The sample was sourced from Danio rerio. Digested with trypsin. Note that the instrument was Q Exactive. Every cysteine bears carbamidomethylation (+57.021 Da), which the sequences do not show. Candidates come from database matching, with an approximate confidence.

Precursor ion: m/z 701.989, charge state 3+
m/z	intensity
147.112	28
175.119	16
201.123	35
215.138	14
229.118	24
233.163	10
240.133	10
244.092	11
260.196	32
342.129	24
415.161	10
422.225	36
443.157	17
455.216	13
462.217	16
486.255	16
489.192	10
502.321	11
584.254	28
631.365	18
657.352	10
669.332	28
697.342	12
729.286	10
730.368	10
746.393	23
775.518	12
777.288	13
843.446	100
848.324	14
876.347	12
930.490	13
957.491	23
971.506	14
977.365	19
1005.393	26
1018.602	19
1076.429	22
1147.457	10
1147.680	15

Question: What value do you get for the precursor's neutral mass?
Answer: 2102.945 Da, the result of (m/z minus 1.00728) times 3.

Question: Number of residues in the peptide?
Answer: It contains 18 residues.

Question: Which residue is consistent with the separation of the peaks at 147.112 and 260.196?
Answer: The peaks are 113.084 apart, matching leucine or isoleucine (L/I) with residue mass 113.084.

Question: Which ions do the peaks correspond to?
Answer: y1 (147.112), a2 (201.123), b2 (229.118), y2 (260.196), internal PDE (342.129), y7^2+ (422.225), internal PDEL (455.216), y4 (502.321), internal PDELE (584.254), y5 (631.365), internal PDELEL (697.342), b6 (729.286), y6 (746.393), y7 (843.446), b7 (876.347), y8 (957.491), b8 (1005.393), b9 (1076.429), b10 (1147.457)

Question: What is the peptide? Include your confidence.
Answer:
  VETM(ox)HDFEAANPDELELK 99%

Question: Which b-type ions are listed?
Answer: b2, b6, b7, b8, b9 and b10.

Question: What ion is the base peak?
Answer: For m/z 843.446, the assignment is y7: the last 7 residues (PDELELK), charge 1+.